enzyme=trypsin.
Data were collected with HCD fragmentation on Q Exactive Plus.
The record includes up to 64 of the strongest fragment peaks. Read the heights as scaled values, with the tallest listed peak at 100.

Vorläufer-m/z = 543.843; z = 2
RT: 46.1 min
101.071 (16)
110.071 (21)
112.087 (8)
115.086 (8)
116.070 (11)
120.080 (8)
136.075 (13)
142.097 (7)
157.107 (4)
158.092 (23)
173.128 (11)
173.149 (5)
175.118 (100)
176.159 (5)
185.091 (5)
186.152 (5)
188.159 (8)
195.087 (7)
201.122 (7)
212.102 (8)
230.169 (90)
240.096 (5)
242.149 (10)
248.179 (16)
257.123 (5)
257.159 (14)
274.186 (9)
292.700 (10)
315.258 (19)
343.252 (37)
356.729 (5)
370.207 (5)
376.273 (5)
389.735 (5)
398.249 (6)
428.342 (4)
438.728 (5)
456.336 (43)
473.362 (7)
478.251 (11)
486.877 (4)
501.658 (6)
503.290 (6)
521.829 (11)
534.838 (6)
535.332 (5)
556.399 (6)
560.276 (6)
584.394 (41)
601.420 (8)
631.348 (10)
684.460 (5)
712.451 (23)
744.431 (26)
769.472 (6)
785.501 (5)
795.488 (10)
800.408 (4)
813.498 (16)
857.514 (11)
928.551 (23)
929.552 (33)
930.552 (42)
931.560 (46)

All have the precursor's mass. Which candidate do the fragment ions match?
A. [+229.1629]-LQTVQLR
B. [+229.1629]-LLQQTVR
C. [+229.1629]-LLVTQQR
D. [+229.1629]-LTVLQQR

Option B. Counting the matched b and y ions gives 3 for A, 10 for B, 5 for C and 3 for D.

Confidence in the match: confident, 98%
Peak annotations:
- 101.071: immonium Q
- 112.087: immonium R-17
- 157.107: y1-18
- 158.092: y1-17
- 173.128: int TV-28
- 175.118: y1
- 201.122: int TV
- 230.169: whole tag
- 242.149: int LQ
- 257.123: int QQ
- 257.159: y2-17
- 274.186: y2
- 315.258: a1
- 343.252: b1
- 370.207: int LQQ
- 428.342: a2
- 456.336: b2
- 503.290: y4
- 534.838: p-18(2+)
- 535.332: p-17(2+)
- 556.399: a3
- 584.394: b3
- 631.348: y5
- 684.460: a4
- 712.451: b4
- 744.431: y6
- 785.501: a5
- 795.488: b5-18
- 813.498: b5